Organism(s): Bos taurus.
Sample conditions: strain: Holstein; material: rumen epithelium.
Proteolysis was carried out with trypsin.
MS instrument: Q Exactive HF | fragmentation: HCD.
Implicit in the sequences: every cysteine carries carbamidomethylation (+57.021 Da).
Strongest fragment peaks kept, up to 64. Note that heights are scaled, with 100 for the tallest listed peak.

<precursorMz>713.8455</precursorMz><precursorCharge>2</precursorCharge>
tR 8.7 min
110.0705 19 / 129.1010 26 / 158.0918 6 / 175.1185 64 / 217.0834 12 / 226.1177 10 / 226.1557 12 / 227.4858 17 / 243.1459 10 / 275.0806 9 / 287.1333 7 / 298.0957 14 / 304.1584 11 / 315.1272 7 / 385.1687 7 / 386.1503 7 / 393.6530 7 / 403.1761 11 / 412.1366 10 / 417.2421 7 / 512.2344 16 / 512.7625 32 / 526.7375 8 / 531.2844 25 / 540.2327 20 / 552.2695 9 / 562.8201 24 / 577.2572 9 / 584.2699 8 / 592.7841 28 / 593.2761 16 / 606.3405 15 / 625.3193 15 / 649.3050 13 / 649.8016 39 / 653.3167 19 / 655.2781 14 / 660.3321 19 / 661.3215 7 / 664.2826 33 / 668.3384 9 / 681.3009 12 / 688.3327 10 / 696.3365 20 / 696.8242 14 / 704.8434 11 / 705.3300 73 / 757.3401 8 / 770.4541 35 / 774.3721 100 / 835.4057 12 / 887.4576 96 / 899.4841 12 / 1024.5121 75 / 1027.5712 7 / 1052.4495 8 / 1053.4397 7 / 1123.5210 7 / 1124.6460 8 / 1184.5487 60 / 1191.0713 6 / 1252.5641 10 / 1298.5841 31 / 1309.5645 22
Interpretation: KNCHLNENIER (confidence 0.99)
PTMs: only the fixed ones
Formula: C57H95N21O20S
Calculated monoisotopic mass: 1425.6783 Da
Matched intensity: 68%
Bond coverage: 10 of 10
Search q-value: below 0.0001
Protein: Isopentenyl-diphosphate Delta-isomerase 1 (IDI1, Q1LZ95)
Position in protein: 37-47
Organism: Bos taurus
Explained peaks: y1 at 175.1185; y2 at 304.1584; y3 at 417.2421; y4 at 531.2844; y5 at 660.3321; y6 at 774.3721; y7 at 887.4576; y8 at 1024.5121; y8²⁺ at 512.7625; y9 at 1184.5487; y9²⁺ at 592.7841; y10 at 1298.5841; y10²⁺ at 649.8016; b2 at 243.1459; b3 at 403.1761; b4 at 540.2327; b5 at 653.3167; b9 at 1123.5210; b10 at 1252.5641; y1-NH3 at 158.0918; y2-NH3 at 287.1333; y6-NH3 at 757.3401; y9-NH3²⁺ at 584.2699; b2-NH3 at 226.1177; b3-H2O at 385.1687; b3-NH3 at 386.1503; a4 at 512.2344; a5 at 625.3193; precursor-H2O²⁺ at 704.8434; precursor-NH3²⁺ at 705.3300; int(NC) at 275.0806; int(CH) at 298.0957; int(NCH) at 412.1366; immonium H at 110.0705